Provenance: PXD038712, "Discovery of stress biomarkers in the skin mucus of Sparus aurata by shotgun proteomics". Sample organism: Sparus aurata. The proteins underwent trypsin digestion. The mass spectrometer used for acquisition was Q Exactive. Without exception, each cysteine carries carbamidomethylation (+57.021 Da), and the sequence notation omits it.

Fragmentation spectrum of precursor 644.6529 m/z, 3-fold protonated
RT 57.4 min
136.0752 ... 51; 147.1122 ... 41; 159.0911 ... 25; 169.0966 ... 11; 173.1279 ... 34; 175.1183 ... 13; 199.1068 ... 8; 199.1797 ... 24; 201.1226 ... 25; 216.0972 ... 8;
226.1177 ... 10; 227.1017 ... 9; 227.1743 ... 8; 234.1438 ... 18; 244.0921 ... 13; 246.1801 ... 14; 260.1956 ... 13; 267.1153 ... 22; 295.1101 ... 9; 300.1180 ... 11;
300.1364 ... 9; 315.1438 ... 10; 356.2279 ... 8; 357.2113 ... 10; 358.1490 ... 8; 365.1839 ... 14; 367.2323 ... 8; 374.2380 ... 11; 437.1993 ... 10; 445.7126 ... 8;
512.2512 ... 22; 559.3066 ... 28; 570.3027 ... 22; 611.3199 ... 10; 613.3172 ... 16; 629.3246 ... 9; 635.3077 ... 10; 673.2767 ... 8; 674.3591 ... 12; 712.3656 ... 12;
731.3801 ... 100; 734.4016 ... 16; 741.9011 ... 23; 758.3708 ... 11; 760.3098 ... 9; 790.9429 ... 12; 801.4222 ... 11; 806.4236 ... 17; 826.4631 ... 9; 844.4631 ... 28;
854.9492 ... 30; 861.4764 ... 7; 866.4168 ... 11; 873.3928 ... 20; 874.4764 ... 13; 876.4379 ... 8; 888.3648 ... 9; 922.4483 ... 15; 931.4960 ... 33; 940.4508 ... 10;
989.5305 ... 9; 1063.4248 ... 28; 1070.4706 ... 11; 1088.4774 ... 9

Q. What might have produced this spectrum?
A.
1. LSNKADEDQSLGNWQVK	very strong

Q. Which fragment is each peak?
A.
ion	m/z
y1	147.1122
y2	246.1801
y3	374.2380
y5	674.3591
y6	731.3801
y7	844.4631
y8	931.4960
y15++	866.4168
b2	201.1226
b6	629.3246
b7	758.3708
b8	873.3928
b8++	437.1993
b10	1088.4774
y3-H2O	356.2279
y3-NH3	357.2113
b10-H2O	1070.4706
a2	173.1279
GNW internal	358.1490
imm(W)	159.0911

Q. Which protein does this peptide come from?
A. Lamin A (LMNA, A0A671W445), residues 480 to 496.

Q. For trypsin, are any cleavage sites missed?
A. Missed sites: 1, after K4.

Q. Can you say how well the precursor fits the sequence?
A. The calculated m/z comes out at 644.6534, for an error of -0.8 ppm.